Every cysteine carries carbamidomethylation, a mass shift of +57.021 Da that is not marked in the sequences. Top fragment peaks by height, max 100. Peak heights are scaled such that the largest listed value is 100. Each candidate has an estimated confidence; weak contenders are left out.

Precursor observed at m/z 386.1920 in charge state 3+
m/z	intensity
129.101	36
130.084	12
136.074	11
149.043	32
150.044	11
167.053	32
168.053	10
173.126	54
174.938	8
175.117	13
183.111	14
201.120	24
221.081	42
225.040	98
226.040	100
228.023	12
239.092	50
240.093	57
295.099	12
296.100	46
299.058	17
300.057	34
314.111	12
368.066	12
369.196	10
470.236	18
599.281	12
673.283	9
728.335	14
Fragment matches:
| m/z | ion |
|---|---|
| 175.12 | y(1) +R |
| 369.20 | y(3) +GH |
| 470.24 | y(4) +T |
| 599.28 | y(5) +E |
| 728.34 | y(6) +E |
| 201.12 | b(2) +SI |
| 183.11 | b(2)-H2O |
| 173.13 | a(2) |
Candidate peptides:
1) SIEVEETGHR	99%
Molecular formula: C47H77N15O19
Precursor mass error: +1.9 ppm
Intensity explained: 19%

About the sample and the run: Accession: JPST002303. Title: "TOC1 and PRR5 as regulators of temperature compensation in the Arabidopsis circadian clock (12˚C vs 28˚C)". Sample species: Arabidopsis thaliana. The proteins had been digested by trypsin. Acquisition details: instrument Orbitrap Exploris 480, fragmentation HCD.